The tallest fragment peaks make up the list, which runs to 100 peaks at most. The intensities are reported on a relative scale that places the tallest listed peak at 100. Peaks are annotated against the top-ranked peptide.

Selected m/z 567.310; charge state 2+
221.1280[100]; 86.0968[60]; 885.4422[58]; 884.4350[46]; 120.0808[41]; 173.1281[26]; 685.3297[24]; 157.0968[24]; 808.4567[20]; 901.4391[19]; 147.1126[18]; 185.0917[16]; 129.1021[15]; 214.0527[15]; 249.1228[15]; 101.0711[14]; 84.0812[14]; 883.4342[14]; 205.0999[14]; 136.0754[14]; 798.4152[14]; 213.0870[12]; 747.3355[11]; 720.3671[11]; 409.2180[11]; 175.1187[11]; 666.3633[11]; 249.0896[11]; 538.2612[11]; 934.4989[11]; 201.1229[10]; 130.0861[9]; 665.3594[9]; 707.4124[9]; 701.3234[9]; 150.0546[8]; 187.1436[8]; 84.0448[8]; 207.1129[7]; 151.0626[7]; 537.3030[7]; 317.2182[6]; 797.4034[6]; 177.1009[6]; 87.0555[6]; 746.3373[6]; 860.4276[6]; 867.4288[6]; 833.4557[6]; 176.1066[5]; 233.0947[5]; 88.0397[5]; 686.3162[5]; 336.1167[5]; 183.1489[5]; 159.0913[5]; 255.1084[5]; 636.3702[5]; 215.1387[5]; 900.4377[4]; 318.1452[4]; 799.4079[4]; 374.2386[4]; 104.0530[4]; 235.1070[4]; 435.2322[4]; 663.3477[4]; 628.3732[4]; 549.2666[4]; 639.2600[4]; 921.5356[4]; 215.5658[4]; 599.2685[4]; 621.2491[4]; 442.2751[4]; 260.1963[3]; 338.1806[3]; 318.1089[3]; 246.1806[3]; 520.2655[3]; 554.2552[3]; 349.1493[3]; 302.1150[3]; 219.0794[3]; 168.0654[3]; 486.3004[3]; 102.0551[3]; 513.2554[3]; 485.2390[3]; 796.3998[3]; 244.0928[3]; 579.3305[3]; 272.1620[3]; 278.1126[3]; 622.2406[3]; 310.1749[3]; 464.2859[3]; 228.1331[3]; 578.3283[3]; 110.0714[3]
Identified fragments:
147.1126 → y_1
260.1963 → y_2
374.2386 → y_3
537.3030 → y_4
636.3702 → y_5
707.4124 → y_6
808.4567 → y_7
921.5356 → y_8
213.0870 → b_2
129.1021 → y_1-H2O
130.0861 → y_1-NH3
310.1749 → y_5-NH3^2
88.0397 → a_1
185.0917 → a_2
84.0812 → Imm-K-NH3
86.0968 → Imm-L/I
87.0555 → Imm-N
136.0754 → Imm-Y
Suggested sequence: DPITAVYNLK
ID confidence: 0.90
Alternative assignments: -
Chemical formula: C52H84N12O16; Calculated mass: 1132.6128 Da; Bonds covered: 8 of 9; Species: Segatella baroniae; Order not fixed by the main ion series: D1-P2
Probably co-isolated: TM[+15.9949]SLFEAYR (2+, m/z 567.27): y_1 175.1187, b_2 249.0896, y_2 338.1806, y_3 409.2180, y_4 538.2612, y_5 685.3297, y_6 798.4152, y_7 885.4422

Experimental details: The biological source of the sample is Segatella baroniae B14. Sample details: strain: B14; material: cells; medium: M2-B. Cleavage enzyme: trypsin. The instrument was Q Exactive HF, and the fragmentation method was HCD.